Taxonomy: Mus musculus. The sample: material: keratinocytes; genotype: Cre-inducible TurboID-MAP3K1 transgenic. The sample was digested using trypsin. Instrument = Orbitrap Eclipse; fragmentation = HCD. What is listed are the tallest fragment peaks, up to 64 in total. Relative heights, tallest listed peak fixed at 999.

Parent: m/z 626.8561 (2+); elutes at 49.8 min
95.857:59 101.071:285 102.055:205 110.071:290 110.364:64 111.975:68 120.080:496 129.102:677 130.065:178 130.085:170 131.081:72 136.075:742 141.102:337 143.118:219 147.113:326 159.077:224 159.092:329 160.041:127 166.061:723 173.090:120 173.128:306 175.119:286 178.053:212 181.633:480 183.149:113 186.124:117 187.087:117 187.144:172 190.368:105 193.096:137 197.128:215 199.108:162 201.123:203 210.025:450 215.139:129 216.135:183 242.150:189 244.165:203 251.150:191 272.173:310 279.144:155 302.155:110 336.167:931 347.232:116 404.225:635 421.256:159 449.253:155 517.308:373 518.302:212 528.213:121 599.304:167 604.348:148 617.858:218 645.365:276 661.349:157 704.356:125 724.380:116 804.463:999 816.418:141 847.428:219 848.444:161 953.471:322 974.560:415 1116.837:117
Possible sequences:
#1 [Formyl]-HLGLPVFNTVK | 90%
Formula: C59H93N15O15 | Calculated mass: 1251.6976 Da | Explained intensity: 38% | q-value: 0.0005 | From protein: Succinate--CoA ligase [ADP/GDP-forming] subunit alpha, mitochondrial (Suclg1, Q9WUM5) | Location: 95-105 | Species: Mus musculus | Residues the ladder does not order: P5-V6, F7-N8, T9-V10
Marked peaks:
* 110.07 = H immonium
* 120.08 = F immonium
* 129.10 = y1-H2O
* 130.09 = y1-NH3
* 147.11 = y1
* 166.06 = b1
* 251.15 = a2
* 279.14 = b2
* 336.17 = b3
* 347.23 = y3
* 421.26 = a4
* 449.25 = b4
* 617.86 = precursor-H2O^2
* 645.37 = b6
* 804.46 = y7
* 974.56 = y9